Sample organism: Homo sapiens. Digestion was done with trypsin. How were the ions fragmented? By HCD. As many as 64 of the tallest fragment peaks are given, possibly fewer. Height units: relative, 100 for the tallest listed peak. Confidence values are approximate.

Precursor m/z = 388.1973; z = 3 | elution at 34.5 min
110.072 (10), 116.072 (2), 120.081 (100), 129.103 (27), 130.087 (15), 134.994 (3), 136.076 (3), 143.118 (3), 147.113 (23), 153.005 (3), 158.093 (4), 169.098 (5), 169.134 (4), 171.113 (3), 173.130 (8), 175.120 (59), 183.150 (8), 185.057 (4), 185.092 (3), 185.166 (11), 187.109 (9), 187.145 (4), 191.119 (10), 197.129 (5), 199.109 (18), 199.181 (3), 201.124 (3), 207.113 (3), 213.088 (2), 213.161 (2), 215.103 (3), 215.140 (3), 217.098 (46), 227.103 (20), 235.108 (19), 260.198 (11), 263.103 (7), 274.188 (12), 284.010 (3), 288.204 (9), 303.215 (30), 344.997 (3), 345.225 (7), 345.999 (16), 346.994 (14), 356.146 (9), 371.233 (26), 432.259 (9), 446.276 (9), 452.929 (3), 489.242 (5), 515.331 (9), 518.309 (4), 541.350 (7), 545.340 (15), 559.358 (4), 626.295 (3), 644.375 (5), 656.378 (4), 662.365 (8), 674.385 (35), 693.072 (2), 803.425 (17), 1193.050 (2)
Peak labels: 175.12: y(1)+; 303.22: y(2)+; 432.26: y(3)+; 545.34: y(4)+; 674.39: y(5)+; 803.43: y(6)+; 263.10: b(2)+; 158.09: y(1)-NH3+; 656.38: y(5)-H2O+; 235.11: a(2)+; 185.09: int DP-CO; 199.11: int PE-CO; 213.09: int DP; 227.10: int PE; 356.15: int PEE; 371.23: int LEK; 120.08: Imm-F
Peptide candidates:
- FDPEELEKR, probability 99%
Mods: none; Elemental formula: C51H79N13O18; Calculated monoisotopic mass: 1161.5666 Da; Species: Homo sapiens; Residues the ladder does not order: F1-D2